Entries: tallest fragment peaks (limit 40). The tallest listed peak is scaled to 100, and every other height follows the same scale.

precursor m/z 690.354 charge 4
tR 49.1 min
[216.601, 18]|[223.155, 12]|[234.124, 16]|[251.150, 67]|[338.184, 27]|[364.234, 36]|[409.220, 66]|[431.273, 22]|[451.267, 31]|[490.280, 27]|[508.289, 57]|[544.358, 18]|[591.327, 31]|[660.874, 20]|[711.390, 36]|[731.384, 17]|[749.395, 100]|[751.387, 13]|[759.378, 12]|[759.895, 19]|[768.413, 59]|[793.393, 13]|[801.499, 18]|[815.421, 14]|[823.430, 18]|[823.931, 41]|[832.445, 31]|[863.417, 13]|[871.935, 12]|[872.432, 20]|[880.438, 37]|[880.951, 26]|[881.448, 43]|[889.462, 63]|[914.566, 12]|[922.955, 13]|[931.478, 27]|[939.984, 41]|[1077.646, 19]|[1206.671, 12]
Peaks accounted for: 431.27 [y3 +KQR] | 544.36 [y4 +I] | 801.50 [y6 +EK] | 914.57 [y7 +L] | 1077.65 [y8 +Y] | 1206.67 [y9 +E] | 660.87 [y10²⁺ +N] | 711.39 [y11²⁺ +T] | 768.41 [y12²⁺ +N] | 832.45 [y13²⁺ +Q] | 889.46 [y14²⁺ +N] | 939.98 [y15²⁺ +T] | 251.15 [b2 +LH] | 364.23 [b3 +I] | 451.27 [b4 +S] | 749.40 [b7 +PSN] | 880.44 [b8 +M] | 759.90 [y12-NH3²⁺] | 823.43 [y13-H2O²⁺] | 823.93 [y13-NH3²⁺] | 880.95 [y14-NH3²⁺] | 931.48 [y15-NH3²⁺] | 731.38 [b7-H2O] | 863.42 [b8-NH3] | 223.16 [a2] | 338.18 [int HIS] | 881.45 [y14-NH3²⁺ isotope]
Suggested sequence: LHISPSNMTNQNTNEYLEKIKQR
Posterior probability: 99%
Close rivals: none close
Elemental formula: C117H192N36O39S
Monoisotopic mass: 2757.3868 Da
Protein: Histone deacetylase 1 (Hdac1, O09106)
Species: Mus musculus

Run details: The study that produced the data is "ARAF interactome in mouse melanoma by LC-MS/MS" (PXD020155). Sampled organism(s): Mus musculus. Digestion of the proteins employed trypsin. Run on Q Exactive HF-X, fragmented with HCD.